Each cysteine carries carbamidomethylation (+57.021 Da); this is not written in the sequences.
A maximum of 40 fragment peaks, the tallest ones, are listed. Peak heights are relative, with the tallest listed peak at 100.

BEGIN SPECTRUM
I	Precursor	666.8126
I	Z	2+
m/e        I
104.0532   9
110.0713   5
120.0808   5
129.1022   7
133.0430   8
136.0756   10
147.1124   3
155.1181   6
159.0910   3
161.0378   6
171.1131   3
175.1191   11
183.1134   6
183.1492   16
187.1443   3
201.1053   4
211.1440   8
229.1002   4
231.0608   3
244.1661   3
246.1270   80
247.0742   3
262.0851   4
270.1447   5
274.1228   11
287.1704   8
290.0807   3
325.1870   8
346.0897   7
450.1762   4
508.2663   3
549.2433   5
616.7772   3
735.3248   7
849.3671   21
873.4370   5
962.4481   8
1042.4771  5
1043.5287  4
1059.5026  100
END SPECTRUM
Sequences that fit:
* CIPLNWVCDR | fairly high, 90%
PTMs: only the fixed ones | Formula: C57H89N17O16S2 | Calculated monoisotopic mass: 1331.6115 Da | Explained intensity: 71% | Observed mass: 1331.611 Da | Order taken from the database: C1-I2, C8-D9
Peak assignments:
175.1191	y1
450.1762	y3
549.2433	y4
735.3248	y5
849.3671	y6
962.4481	y7
1059.5026	y8
274.1228	b2
1042.4771	y8-NH3
133.0430	a1
246.1270	a2
183.1492	int IP-CO
211.1440	int IP
325.1870	int PLN
159.0910	Imm-W

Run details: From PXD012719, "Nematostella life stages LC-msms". Origin (species): Nematostella vectensis. Cleaved with trypsin. What were the spectra measured on? Q Exactive. Charge deconvolution was applied to those fragments whose charge was readable.